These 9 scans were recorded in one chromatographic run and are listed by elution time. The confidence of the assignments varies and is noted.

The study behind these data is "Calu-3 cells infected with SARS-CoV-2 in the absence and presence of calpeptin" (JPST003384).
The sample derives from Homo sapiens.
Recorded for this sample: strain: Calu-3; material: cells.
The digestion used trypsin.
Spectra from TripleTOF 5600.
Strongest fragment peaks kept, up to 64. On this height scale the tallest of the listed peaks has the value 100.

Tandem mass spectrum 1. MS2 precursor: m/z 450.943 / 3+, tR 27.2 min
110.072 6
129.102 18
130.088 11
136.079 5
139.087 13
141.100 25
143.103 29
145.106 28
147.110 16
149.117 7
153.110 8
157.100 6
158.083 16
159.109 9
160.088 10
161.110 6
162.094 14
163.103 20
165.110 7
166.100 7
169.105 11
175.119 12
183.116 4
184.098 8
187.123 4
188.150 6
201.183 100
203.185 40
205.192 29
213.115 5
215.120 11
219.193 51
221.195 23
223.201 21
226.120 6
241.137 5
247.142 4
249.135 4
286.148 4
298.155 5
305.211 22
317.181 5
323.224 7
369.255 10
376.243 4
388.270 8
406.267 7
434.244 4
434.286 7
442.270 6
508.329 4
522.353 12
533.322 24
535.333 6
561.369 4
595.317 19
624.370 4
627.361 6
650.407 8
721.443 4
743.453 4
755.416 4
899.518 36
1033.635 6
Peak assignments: no ion series assigned
Ranking: not identified

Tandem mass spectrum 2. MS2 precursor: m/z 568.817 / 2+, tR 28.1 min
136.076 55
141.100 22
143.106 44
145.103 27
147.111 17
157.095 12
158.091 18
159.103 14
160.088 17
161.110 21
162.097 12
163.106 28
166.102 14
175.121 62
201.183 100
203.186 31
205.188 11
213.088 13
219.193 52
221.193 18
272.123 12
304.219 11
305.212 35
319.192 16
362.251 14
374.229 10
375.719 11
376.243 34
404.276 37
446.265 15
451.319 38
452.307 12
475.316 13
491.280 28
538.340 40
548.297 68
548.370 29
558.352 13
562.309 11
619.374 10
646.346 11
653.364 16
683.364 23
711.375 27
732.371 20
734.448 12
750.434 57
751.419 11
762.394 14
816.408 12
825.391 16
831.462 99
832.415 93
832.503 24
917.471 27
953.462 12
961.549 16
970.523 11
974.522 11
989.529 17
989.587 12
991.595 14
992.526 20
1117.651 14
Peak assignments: {"158.091": "y1-NH3", "175.121": "y1", "305.212": "whole tag", "446.265": "y4", "491.280": "b2", "562.309": "b3", "646.346": "y6", "762.394": "b5"}
Ranking: {"[+304.2054]-GEAEALSR": "60%"}

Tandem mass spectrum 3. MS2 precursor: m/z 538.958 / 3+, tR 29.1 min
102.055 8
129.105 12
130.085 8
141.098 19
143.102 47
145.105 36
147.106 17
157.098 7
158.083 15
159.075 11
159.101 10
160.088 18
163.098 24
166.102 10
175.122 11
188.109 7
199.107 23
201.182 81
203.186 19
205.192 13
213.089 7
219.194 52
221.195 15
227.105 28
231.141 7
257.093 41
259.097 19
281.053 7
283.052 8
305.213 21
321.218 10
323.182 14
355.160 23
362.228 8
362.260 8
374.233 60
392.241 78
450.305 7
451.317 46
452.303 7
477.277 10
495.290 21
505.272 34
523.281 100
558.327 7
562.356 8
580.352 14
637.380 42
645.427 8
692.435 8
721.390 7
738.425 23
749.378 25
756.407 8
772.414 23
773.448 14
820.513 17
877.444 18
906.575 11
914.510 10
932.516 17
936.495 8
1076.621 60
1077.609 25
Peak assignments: {"102.055": "immonium E", "305.213": "whole tag", "355.160": "int(PEQ)", "392.241": "b1", "451.317": "y1", "495.290": "a2", "505.272": "b2-H2O", "523.281": "b2", "562.356": "y2-H2O", "580.352": "y2", "637.380": "y3", "721.390": "y4-NH3", "738.425": "y4", "749.378": "b4", "877.444": "b5"}
Ranking: {"[+304.2054]-SMPEQTGEK[+304.2054]": "99%"}

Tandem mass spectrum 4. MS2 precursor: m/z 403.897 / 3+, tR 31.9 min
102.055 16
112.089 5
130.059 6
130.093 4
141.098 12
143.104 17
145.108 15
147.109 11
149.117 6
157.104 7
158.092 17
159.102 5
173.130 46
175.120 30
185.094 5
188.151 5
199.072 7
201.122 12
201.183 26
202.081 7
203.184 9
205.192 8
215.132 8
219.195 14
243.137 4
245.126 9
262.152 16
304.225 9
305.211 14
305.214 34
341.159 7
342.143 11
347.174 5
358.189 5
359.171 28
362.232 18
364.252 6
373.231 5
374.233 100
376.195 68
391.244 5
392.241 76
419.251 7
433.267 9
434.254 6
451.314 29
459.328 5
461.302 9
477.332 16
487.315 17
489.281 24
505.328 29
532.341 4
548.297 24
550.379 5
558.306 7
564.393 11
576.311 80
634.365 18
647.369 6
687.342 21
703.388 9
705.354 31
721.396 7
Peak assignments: {"102.055": "immonium E", "112.089": "immonium R-NH3", "158.092": "y1-NH3", "173.130": "int(SI-CO)", "175.120": "y1", "201.122": "int(SI)", "202.081": "int(NS)", "243.137": "int(LE)", "245.126": "y2-NH3", "262.152": "y2", "305.214": "whole tag", "358.189": "y3-H2O", "359.171": "y3-NH3", "364.252": "a1", "376.195": "y3", "392.241": "b1", "477.332": "a2", "487.315": "b2-H2O", "489.281": "y4", "505.328": "b2", "558.306": "y5-H2O", "576.311": "y5", "634.365": "b3", "687.342": "y6-H2O", "703.388": "b4-H2O", "705.354": "y6", "721.396": "b4"}
Ranking: {"[+304.2054]-SLESINSR": "99%"}

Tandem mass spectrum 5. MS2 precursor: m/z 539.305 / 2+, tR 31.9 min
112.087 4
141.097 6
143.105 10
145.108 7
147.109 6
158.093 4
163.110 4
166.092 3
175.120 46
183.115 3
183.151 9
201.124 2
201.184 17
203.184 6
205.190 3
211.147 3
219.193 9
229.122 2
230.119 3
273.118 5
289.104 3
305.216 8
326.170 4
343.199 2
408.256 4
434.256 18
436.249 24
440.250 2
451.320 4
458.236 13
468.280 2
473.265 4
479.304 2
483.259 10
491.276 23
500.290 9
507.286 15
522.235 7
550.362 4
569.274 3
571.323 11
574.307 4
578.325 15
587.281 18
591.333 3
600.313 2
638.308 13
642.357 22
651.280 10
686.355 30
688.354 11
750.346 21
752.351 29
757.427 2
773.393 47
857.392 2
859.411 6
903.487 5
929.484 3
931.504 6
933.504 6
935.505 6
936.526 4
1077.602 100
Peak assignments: no ion series assigned
Ranking: no peptide assigned

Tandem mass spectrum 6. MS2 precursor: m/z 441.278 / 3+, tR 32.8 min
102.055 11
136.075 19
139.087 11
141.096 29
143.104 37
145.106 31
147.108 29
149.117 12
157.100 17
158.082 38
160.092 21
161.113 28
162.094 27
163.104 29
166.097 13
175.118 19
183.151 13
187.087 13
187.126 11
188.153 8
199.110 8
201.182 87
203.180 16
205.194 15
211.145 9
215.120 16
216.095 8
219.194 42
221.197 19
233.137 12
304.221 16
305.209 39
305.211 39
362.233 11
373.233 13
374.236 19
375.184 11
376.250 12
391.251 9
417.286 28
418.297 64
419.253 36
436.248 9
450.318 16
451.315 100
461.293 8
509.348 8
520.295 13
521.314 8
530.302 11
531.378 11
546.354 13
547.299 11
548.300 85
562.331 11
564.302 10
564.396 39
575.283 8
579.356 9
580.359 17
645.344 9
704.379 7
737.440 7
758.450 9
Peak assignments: {"102.055": "immonium E", "305.211": "whole tag", "362.233": "b1", "391.251": "a2", "419.253": "b2", "451.315": "y1", "520.295": "a3", "548.300": "b3", "564.396": "y2", "645.344": "b4", "758.450": "b5"}
Ranking: {"[+304.2054]-GGEPLLK[+304.2054]": "75%"}

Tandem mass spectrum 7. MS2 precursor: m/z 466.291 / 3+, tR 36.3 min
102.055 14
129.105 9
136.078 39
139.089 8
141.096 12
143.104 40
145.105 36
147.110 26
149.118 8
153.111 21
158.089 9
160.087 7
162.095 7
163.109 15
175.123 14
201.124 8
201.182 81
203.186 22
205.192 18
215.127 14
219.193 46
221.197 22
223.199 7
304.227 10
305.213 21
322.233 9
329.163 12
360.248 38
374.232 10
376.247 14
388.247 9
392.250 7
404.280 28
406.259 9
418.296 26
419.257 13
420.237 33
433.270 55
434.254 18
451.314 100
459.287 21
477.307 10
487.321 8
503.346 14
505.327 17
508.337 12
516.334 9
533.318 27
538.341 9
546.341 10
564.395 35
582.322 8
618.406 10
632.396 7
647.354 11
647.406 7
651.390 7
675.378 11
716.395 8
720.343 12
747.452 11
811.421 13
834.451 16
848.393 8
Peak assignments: {"305.213": "whole tag", "433.270": "b1", "451.314": "y1", "564.395": "y2", "647.354": "b3", "716.395": "b4-H2O"}
Ranking: {"[+304.2054]-QVDSVLK[+304.2054]": "35%"}

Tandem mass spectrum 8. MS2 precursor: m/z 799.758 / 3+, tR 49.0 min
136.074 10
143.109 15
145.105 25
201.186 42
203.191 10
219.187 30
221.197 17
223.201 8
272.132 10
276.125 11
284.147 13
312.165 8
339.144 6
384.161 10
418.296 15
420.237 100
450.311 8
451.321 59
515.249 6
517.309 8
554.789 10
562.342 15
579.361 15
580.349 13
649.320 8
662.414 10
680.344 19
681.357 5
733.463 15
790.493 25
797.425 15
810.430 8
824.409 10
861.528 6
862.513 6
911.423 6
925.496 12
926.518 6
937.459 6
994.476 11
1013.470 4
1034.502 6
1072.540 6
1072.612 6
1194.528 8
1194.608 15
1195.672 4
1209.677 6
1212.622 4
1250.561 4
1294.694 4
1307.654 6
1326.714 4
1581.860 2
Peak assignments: {"136.074": "immonium Y", "420.237": "b1", "451.321": "y1", "562.342": "y2-NH3", "662.414": "y3-CH4SO", "680.344": "b3", "824.409": "b5", "925.496": "y5", "994.476": "b7-H2O", "1194.608": "b9-H2O", "1212.622": "b9", "1307.654": "b10-H2O"}
Ranking: {"[+304.2054]-DPYSGSTISLFQAM[+15.9949]QK[+304.2054]": "90%"}

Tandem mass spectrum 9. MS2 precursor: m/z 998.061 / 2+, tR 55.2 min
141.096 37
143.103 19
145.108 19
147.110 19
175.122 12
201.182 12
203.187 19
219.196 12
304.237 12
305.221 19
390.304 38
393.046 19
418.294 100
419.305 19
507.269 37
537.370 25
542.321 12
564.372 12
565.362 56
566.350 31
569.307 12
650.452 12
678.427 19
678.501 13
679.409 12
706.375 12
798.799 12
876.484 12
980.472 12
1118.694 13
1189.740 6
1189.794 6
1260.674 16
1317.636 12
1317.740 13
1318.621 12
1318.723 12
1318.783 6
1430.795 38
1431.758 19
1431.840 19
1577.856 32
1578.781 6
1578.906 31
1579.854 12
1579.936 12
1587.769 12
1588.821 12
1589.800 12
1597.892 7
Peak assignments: no ion series assigned
Ranking: no reliable match